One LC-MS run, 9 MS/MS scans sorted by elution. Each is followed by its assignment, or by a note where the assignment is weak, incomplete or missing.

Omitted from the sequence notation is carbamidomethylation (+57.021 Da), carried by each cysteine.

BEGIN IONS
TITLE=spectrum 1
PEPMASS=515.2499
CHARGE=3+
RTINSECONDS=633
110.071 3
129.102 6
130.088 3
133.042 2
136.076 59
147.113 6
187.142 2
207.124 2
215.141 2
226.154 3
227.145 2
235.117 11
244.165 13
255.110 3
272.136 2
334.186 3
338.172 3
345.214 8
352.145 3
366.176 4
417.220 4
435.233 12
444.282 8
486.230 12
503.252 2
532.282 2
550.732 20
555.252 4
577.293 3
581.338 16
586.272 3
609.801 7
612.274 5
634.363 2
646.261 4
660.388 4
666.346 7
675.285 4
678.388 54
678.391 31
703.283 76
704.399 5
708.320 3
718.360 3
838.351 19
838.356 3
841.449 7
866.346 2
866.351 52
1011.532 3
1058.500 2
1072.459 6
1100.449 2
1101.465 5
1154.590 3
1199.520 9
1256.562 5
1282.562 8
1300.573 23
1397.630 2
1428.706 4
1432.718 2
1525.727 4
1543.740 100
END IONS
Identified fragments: 1543.740 = p; 703.283 = b6; 136.076 = immonium Y; 678.391 = y6; 1300.573 = b11; 550.732 = b9(2+); 838.351 = a7; 581.338 = y5; 244.165 = y2; 486.230 = b4; 435.233 = int(PHVT); 235.117 = int(PH); 1199.520 = b10; 1282.562 = b11-H2O; 444.282 = y4; 345.214 = y3; 841.449 = y7; 129.102 = y1-H2O; 1072.459 = a9; 147.113 = y1; 660.388 = y6-H2O; 1428.706 = y12; 675.285 = a6; 646.261 = b5; 130.088 = y1-NH3; 334.186 = int(PHV); 255.110 = b2-NH3; 226.154 = y2-H2O; 110.071 = immonium H; 352.145 = b6(2+); 272.136 = b2; 1058.500 = y9; 207.124 = int(PH-CO); 133.042 = immonium C(cam); 1397.630 = b12; 1100.449 = b9; 866.346 = b7
Putative IDs:
1. DRVDCGYPHVTPK, 99%

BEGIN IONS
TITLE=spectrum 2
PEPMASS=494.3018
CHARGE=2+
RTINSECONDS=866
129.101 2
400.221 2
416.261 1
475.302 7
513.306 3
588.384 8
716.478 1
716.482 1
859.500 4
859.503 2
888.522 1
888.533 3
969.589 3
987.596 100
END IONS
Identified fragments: 987.596 = p; 588.384 = y5; 475.302 = y4; 513.306 = b5; 400.221 = b4; 129.101 = a2; 416.261 = y7(2+); 716.478 = y6; 888.522 = y8
Putative IDs:
1. VGDKIATRK, 99%

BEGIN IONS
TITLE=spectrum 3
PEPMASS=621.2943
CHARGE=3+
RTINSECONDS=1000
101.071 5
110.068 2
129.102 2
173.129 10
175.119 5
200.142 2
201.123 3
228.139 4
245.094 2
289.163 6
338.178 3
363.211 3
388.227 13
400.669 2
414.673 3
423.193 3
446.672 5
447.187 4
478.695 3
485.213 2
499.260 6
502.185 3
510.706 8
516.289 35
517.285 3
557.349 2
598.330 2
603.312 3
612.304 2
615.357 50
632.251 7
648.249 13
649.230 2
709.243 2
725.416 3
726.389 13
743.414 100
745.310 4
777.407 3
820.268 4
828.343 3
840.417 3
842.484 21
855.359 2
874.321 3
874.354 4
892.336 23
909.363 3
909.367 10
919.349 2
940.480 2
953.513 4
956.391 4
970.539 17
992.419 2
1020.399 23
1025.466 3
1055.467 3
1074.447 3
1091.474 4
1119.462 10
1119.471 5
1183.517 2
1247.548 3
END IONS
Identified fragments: 743.414 = y6; 615.357 = y4; 726.389 = y6-NH3; 1119.471 = b9; 175.119 = y1; 201.123 = a2; 502.185 = b4-H2O; 1247.548 = b11; 649.230 = b5; 598.330 = y4-NH3; 110.068 = immonium H
Putative IDs:
1. VEMCEVELEAGRHFR, 55%
2. anything else, 45%

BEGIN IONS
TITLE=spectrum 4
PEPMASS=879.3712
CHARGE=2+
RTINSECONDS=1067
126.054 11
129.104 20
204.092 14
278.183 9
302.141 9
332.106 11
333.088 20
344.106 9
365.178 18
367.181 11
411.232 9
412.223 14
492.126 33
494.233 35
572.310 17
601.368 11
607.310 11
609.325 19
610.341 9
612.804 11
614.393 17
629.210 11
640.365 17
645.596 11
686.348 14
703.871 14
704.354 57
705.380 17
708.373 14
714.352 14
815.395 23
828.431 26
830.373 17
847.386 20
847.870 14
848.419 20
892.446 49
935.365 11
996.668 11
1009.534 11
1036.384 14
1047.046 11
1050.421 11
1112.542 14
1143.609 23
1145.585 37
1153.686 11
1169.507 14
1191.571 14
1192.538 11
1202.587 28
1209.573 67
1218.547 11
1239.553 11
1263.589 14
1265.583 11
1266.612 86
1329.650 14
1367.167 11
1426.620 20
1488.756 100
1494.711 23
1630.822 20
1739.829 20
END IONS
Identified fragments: 1266.612 = y12; 1209.573 = y11; 704.354 = y6; 892.446 = y8; 1145.585 = y11-CH4SO; 494.233 = y4; 492.126 = b4; 129.104 = y1-H2O; 1426.620 = y13; 640.365 = y6-CH4SO; 1112.542 = y10; 686.348 = y6-H2O; 1191.571 = y11-H2O; 332.106 = b3; 607.310 = y5; 1192.538 = y11-NH3
Putative IDs:
1. CGNCGPGYSTPLEAM[Oxidation]K, 99%

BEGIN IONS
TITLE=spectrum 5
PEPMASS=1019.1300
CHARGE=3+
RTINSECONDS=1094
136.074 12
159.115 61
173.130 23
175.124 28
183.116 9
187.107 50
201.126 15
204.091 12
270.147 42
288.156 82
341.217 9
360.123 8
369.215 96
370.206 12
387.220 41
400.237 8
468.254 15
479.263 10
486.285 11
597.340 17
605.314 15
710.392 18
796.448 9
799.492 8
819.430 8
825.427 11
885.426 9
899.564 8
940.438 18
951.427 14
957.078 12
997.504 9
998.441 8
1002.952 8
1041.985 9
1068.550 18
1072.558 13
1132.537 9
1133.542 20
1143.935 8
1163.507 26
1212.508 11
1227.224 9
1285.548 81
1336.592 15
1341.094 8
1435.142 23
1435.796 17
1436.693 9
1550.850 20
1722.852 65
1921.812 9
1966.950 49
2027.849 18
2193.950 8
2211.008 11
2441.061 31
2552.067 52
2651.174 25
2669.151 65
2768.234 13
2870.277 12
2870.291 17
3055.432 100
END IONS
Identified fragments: 369.215 = b4-H2O; 288.156 = b3; 1285.548 = y22(2+); 1722.852 = y15; 2669.151 = y23; 159.115 = a2; 2552.067 = y22-H2O; 187.107 = b2; 1966.950 = y17; 270.147 = b3-H2O; 387.220 = b4; 2441.061 = y21; 1163.507 = y20(2+); 2651.174 = y23-H2O; 173.130 = int(VT-CO); 1435.142 = y25(2+); 1435.796 = y12; 605.314 = y10(2+); 201.126 = int(VT); 468.254 = y8(2+); 2768.234 = y24; 1072.558 = y9; 486.285 = b5; 1212.508 = y21-NH3(2+); 2211.008 = y19; 479.263 = int(DLLH); 400.237 = y3-H2O; 2193.950 = y19-NH3
Putative IDs:
1. SVTVVEDDEDEDGDDLLHHHHVSGSRR, 99%

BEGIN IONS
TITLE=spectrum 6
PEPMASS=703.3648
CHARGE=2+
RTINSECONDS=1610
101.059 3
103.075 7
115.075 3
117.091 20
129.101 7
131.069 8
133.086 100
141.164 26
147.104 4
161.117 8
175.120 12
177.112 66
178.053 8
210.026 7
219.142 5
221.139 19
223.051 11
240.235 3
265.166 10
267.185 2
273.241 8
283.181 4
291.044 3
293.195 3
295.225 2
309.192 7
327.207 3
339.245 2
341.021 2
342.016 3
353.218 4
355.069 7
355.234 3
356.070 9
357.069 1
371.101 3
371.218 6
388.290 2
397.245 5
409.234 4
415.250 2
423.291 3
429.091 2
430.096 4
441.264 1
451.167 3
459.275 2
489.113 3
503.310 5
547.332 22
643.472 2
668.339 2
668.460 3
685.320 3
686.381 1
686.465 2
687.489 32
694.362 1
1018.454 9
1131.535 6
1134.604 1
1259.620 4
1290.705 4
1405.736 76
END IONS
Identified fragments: 1405.736 = p; 1018.454 = b8; 129.101 = y1-H2O; 1131.535 = b9; 503.310 = y4; 1290.705 = y10; 1259.620 = b10; 388.290 = y3; 694.362 = p-H2O(2+); 1134.604 = y9
Putative IDs:
1. DRPIYEEDLKK, 90%

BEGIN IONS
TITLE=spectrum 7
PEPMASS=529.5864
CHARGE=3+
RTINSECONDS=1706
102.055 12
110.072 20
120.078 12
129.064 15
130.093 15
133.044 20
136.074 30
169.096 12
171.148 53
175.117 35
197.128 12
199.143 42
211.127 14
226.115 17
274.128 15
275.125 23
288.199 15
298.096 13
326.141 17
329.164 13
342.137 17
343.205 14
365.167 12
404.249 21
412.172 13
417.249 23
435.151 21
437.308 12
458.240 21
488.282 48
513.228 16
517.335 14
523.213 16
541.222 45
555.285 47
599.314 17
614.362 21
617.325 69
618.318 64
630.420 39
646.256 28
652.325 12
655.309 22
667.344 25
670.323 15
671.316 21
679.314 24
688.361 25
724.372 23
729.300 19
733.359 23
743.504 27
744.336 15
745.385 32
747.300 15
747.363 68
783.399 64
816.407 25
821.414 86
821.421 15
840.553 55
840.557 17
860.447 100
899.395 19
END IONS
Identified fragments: 821.414 = y7; 541.222 = b6; 175.117 = y1; 136.074 = immonium Y; 667.344 = y5; 724.372 = y6; 417.249 = y3; 513.228 = a6; 523.213 = b6-H2O; 288.199 = y2; 102.055 = immonium E; 169.096 = b2
Putative IDs:
1. APEDAGPQPGSYEIR, 99%

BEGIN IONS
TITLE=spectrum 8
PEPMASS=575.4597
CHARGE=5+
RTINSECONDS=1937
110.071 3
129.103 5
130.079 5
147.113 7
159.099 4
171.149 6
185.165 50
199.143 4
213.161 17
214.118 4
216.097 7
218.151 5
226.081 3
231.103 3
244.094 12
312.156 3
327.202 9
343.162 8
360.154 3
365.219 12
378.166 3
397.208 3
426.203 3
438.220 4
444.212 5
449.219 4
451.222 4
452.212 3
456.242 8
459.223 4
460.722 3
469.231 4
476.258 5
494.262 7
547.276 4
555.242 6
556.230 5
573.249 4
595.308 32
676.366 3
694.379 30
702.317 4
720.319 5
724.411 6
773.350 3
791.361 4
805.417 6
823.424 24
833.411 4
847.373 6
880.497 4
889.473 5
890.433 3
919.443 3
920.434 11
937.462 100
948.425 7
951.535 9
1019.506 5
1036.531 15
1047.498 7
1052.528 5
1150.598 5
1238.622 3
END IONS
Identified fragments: 147.113 = y1; 129.103 = y1-H2O; 720.319 = y7; 459.223 = b4; 702.317 = y7-H2O; 110.071 = immonium H
Putative IDs:
1. VPFDAATLHTSTAMAAQHGMDDDGTGQK, 60%
2. anything else, 40%

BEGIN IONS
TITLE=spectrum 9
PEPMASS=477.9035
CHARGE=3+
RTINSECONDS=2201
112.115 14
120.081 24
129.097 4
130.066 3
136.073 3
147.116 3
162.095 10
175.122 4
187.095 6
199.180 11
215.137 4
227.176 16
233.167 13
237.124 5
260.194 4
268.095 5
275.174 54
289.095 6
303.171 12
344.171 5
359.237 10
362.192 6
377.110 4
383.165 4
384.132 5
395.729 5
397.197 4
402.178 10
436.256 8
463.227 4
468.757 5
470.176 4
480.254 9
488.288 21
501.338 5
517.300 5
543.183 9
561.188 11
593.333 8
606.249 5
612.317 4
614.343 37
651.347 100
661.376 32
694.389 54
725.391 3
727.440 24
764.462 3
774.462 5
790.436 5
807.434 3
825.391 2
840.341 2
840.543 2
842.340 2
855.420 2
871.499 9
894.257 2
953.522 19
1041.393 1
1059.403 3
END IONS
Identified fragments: 661.376 = y5; 561.188 = b5; 543.183 = b5-H2O; 871.499 = y7; 436.256 = y7(2+); 774.462 = y6; 501.338 = y4; 377.110 = b3; 260.194 = y2; 1059.403 = b9; 1041.393 = b9-H2O
Putative IDs:
1. DCTPSPLCQLIK, 90%

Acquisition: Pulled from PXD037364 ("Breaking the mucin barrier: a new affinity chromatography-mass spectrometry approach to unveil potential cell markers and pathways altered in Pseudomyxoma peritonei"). Species listed for the study: Homo sapiens and Trypanosoma cruzi cruzi. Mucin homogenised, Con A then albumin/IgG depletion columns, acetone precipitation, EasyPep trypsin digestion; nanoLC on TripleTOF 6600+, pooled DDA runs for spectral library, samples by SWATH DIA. The proteins were cleaved with trypsin. Analysis was carried out on TripleTOF 6600.